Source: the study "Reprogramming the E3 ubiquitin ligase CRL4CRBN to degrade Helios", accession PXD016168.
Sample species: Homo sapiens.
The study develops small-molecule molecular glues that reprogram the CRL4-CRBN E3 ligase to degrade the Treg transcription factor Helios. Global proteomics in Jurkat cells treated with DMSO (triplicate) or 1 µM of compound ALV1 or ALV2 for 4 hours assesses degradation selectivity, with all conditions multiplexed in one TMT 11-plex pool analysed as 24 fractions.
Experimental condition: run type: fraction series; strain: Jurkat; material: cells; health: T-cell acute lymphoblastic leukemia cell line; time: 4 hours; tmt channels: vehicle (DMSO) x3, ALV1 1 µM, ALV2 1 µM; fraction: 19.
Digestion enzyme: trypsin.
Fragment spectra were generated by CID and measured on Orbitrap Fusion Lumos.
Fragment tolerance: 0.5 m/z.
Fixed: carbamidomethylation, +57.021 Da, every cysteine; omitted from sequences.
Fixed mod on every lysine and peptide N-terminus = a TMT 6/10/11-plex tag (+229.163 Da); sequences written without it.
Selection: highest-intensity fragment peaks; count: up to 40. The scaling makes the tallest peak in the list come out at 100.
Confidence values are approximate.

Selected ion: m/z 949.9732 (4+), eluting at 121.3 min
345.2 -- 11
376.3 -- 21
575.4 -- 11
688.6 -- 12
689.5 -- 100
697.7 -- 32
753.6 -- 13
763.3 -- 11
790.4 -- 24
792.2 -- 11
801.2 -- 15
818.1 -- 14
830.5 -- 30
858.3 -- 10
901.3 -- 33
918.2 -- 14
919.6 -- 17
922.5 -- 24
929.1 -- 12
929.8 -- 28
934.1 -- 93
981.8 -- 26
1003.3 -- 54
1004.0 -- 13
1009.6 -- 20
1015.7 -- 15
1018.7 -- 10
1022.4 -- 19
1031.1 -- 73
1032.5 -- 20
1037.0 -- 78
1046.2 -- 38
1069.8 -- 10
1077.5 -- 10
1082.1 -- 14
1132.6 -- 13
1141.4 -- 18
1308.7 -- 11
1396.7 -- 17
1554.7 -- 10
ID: MVDENCVGFDHTVKPVSDM[Oxidation]ELETPTDK (almost certain)
Modifications: oxidation on M19; Elemental formula: C154[13C]12H265N36[15N]3O55S3; Monoisotopic mass: 3795.8614 Da; Explained intensity: 60%; Backbone bonds with an ion: 13 of 26; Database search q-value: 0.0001; Source protein: Multifunctional protein CAD (CAD, P27708); Organism: Homo sapiens; Precursor neutral mass: 3795.864 Da
Labelled peaks:
y1+: 376.3
y4+: 689.5
y4++: 345.2
y5+: 790.4
y6+: 919.6
y7+: 1032.5
y9+: 1308.7
y15++: 1082.1
y16++: 1132.6
b7+: 1077.5
b10+: 1396.7
b12++: 818.1
b14++: 1046.2
b14+++: 697.7
b16+++: 763.3
b17+++: 792.2
b18+++: 830.5
b20+++: 922.5
b22+++: 1003.3
b23++: 1554.7
b26+++: 1141.4
b3+ or y3-NH3+: 575.4
y17+++ or b5-NH3+: 801.2
b23+++ or b14-H2O++: 1037.0